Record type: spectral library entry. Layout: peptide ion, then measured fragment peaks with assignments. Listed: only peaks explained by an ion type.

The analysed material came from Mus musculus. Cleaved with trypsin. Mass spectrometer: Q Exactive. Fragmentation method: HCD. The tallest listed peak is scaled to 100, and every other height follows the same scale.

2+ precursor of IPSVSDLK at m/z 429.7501
60.045 [3] imm(S)
70.066 [68] imm(P)
72.081 [30] imm(V)
84.081 [15] imm(K-NH3)
86.097 [100] imm(L/I)
88.040 [3] imm(D)
129.102 [21] y1-H2O
130.086 [6] y1-NH3
147.112 [16] y1
157.096 [6] int PS-CO
159.112 [2] int SV-CO
167.081 [4] int PS-H2O
183.149 [6] a2
185.091 [8] int PS
187.107 [4] int SV
211.143 [4] b2
242.185 [3] y2-H2O
260.196 [25] y2
373.207 [20] y7^2
389.164 [3] int SVSD
462.252 [5] y4
486.216 [11] int PSVSD
561.320 [4] y5
648.351 [13] y6
745.410 [6] y7
Confidence: confident, 99%